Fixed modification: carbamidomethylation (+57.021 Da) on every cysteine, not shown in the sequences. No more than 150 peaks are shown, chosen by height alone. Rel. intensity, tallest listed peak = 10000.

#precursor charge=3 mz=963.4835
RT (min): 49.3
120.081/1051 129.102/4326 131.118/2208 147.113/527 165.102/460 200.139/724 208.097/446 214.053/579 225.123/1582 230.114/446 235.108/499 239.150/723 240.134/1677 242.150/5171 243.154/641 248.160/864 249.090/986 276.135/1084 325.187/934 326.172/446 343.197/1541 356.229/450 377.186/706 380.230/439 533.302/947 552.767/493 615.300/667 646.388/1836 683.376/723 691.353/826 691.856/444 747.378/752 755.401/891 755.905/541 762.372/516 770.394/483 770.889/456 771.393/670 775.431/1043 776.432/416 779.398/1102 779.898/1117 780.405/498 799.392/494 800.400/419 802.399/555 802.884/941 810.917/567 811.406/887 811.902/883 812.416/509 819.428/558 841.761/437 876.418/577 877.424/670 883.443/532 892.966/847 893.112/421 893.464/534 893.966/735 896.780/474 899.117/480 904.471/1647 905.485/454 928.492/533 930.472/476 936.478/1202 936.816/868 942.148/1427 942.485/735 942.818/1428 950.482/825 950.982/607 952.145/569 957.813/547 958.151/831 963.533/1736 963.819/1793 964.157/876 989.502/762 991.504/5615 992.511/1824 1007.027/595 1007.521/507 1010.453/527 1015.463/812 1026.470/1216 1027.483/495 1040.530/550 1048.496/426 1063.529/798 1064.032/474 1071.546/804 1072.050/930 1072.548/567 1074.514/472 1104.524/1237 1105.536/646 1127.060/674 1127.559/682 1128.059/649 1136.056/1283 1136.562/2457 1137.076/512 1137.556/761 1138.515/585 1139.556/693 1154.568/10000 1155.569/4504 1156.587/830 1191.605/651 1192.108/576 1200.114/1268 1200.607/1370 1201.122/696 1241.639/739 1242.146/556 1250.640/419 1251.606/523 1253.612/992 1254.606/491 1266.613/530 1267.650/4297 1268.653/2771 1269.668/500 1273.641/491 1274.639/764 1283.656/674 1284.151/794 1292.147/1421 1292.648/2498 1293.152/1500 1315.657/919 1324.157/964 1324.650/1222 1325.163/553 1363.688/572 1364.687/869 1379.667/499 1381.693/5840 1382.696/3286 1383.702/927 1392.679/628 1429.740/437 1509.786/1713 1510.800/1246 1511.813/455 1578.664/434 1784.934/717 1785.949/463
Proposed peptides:
- LQTM(+15.99)KEELDFQKNIYSEELRETK	secure, 99%
Modified residues: oxidation on M4; Molecular formula: C125H202N32O44S; Precursor error: +0.5 ppm; Matched intensity: 74%; Bond coverage: 20 of 22; Protein's organism: Homo sapiens; Observed mass: 2887.429 Da
Peak annotations:
mz,ion
120.081,imm(F)
129.102,y1-H2O
147.113,y1
225.123,b2-NH3
230.114,internal QT
242.150,b2
243.154,b2 13C
248.160,y2
249.090,internal TM(+15.99)
276.135,internal FQ
325.187,b3-H2O
326.172,b3-NH3
343.197,b3
356.229,internal KNI
377.186,internal TM(+15.99)K
533.302,y4
552.767,b9++
646.388,y5
683.376,b6-CH4SO
691.353,y11++
691.856,y11++ 13C
747.378,b6
755.401,y12++
755.905,y12++ 13C
775.431,y6
776.432,y6 13C
802.399,b13-H2O++
802.884,b13-NH3++
810.917,y13-NH3++
811.406,b13++
811.902,b13++ 13C
812.416,b7-CH4SO
819.428,y13++
876.418,b7
892.966,y14++
893.464,y14++ 13C
893.966,y14++ 13C2
904.471,y7
942.148,precursor-CH4SO+++
942.485,precursor-CH4SO+++ 13C
942.818,precursor-CH4SO+++ 13C2
950.482,y15++
950.982,y15++ 13C
957.813,precursor-NH3+++
958.151,precursor-NH3+++ 13C
989.502,b8
991.504,y8
992.511,y8 13C
1007.027,y16++
1007.521,y16++ 13C
1040.530,b9-CH4SO
1048.496,b17-H2O++
1071.546,y17++
1072.050,y17++ 13C
1072.548,y17++ 13C2
1104.524,b9
1105.536,b9 13C
1127.060,y18-H2O++
1127.559,y18-H2O++ 13C
1128.059,y18-H2O++ 13C2
1136.056,y18++
1136.562,y9-H2O
1137.556,y9-H2O 13C
1154.568,y9
1155.569,y9 13C
1191.605,y19-NH3++
1192.108,y19-NH3++ 13C
1200.114,y19++
1200.607,y19++ 13C
1250.640,y10-NH3
1251.606,b10
1267.650,y10
1268.653,y10 13C
1273.641,y20++
1292.147,y21-CH4SO++
1292.648,y21-CH4SO++ 13C
1293.152,y21-CH4SO++ 13C2
1315.657,y21-NH3++
1324.157,y21++
1324.650,y21++ 13C
1363.688,y11-H2O
1364.687,y11-NH3
1379.667,b11
1381.693,y11
1382.696,y11 13C
1383.702,y11 13C2
1509.786,y12
1510.800,y12 13C
1511.813,y12 13C2
1784.934,y14
1785.949,y14 13C

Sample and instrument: Taxon: Homo sapiens. Sample details: clinical group: histologically normal; time: fetal; material: ovary; extract: basic reversed-phase peptide fractionation; method: basic reversed-phase fractionation, LTQ Orbitrap Elite; fraction: 09. Digestion protease: trypsin. Fragmentation mode: HCD.